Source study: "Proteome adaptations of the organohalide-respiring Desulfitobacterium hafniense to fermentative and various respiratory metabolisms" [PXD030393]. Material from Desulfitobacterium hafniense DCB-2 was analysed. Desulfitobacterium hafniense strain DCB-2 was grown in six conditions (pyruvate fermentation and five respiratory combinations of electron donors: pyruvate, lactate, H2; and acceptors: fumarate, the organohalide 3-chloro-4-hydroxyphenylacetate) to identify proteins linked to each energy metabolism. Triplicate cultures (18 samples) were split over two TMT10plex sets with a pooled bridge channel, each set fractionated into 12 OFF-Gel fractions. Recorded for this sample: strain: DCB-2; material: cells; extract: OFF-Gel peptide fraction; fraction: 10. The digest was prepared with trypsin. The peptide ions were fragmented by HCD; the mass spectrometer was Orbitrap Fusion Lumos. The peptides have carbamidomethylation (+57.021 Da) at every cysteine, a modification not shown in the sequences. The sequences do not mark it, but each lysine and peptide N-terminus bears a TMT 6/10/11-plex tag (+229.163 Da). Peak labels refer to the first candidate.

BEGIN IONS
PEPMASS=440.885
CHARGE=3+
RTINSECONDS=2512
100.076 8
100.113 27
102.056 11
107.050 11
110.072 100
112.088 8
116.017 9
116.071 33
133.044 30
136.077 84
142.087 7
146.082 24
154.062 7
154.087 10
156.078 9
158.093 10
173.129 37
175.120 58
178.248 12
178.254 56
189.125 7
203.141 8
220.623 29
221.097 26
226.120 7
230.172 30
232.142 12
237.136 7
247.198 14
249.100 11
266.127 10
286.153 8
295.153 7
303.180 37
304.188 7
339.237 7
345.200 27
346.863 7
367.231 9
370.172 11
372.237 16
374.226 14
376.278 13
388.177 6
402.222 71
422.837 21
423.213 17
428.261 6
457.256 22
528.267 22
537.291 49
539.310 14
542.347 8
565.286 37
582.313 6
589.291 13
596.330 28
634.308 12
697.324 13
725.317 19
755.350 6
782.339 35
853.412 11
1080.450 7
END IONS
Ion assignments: 175.120 y1; 303.180 y2; 220.623 y3²⁺; 539.310 y4; 596.330 y5; 345.200 b1; 402.222 b2; 565.286 b3; 725.317 b4; 782.339 b5; 158.093 y1-NH3; 286.153 y2-NH3; 423.213 y3-NH3; 370.172 y6-NH3²⁺; 374.226 a2; 537.291 a3; 697.324 a4; 237.136 int VH; 266.127 int HQ; 110.072 immonium H; 112.088 immonium R-NH3; 133.044 immonium C(cam); 136.077 immonium Y; 230.172 tag ion
Peptide: DGYCGVHQR
How sure: confident, 99%
Modified residues: only the fixed ones | Bonds covered: 8 of 8 | From protein: Quinolinate synthase (nadA, B8FY93) | Location: 218-226 | Organism: Desulfitobacterium hafniense | Order not shown by the fragments: none